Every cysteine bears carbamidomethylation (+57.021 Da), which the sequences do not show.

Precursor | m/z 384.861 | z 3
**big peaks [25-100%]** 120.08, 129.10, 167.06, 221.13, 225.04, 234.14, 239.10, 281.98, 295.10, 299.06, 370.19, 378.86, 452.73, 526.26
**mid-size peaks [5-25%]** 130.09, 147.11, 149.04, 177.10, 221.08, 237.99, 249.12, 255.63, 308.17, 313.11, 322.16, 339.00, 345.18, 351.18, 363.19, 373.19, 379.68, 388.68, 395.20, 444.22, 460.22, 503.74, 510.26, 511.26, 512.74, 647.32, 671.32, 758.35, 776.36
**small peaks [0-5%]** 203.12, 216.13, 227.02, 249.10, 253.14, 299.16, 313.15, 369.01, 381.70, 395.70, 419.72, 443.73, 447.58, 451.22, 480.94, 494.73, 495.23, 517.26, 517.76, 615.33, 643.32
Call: TFKQ(+0.98)HFESK 99%
Modified residues: deamidation on Q4 | Explained intensity: 57% | Precursor neutral mass: 1151.561 Da | Order not fixed by the main ion series: none
Fragment matches: [(147.11, "y1"), (234.14, "y2"), (363.19, "y3"), (510.26, "y4"), (255.63, "y4++"), (647.32, "y5"), (776.36, "y6"), (388.68, "y6++"), (452.73, "y7++"), (526.26, "y8++"), (351.18, "y8+++"), (249.12, "b2"), (643.32, "b5"), (322.16, "b5++"), (395.70, "b6++"), (460.22, "b7++"), (503.74, "b8++"), (129.10, "y1-H2O"), (130.09, "y1-NH3"), (216.13, "y2-H2O"), (345.18, "y3-H2O"), (758.35, "y6-H2O"), (379.68, "y6-H2O++"), (443.73, "y7-H2O++"), (444.22, "y7-NH3++"), (517.26, "y8-H2O++"), (313.15, "b5-H2O++"), (451.22, "b7-H2O++"), (494.73, "b8-H2O++"), (221.13, "a2"), (615.33, "a5"), (378.86, "precursor-H2O+++"), (395.20, "int(KQ(+0.98)H)"), (120.08, "F immonium"), (495.23, "b8-H2O++ iso1"), (517.76, "y8-H2O++ iso1")]

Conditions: Material from Homo sapiens was analysed. Proteolytic enzyme: trypsin. Note that fragmentation was by HCD.